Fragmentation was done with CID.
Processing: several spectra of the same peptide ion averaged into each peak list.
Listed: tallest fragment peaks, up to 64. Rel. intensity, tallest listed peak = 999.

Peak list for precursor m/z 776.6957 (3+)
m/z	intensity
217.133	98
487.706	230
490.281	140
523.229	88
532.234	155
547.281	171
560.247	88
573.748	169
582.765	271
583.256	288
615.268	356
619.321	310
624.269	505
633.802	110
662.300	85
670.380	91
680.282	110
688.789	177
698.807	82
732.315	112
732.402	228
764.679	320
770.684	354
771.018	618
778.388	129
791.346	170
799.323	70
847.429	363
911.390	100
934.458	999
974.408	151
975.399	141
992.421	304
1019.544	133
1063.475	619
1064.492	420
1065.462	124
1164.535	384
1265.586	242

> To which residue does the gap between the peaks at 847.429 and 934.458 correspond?
Here the gap is 87.029, a match for serine (S) with its residue mass of 87.032.

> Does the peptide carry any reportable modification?
None to report.

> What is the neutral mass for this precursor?
Using (m/z − 1.00728) × 3, the mass is 2327.065 Da.

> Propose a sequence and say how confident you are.
KGDFVDENSATTESDIEETLK
Assignment confidence: high, 99%

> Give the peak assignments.
490.281: y4+
619.321: y5+
732.402: y6+
847.429: y7+
934.458: y8+
547.281: b5+
662.300: b6+
791.346: b7+
992.421: b9+
1063.475: b10+
532.234: b10++
582.765: b11++
974.408: b9-H2O+
975.399: b9-NH3+
487.706: b9-H2O++
523.229: b10-H2O++
573.748: b11-H2O++
624.269: b12-H2O++
688.789: b13-H2O++
732.315: b14-H2O++
911.390: b17-NH3++
770.684: p-H2O+++
771.018: p-NH3+++
1164.535: p++
1064.492: b10+ isotope

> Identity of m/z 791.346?
The m/z 791.346 peak is b7+, meaning the first 7 residues (KGDFVDE), charge 1+.

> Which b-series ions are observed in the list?
b5, b6, b7, b9, b10 and b11.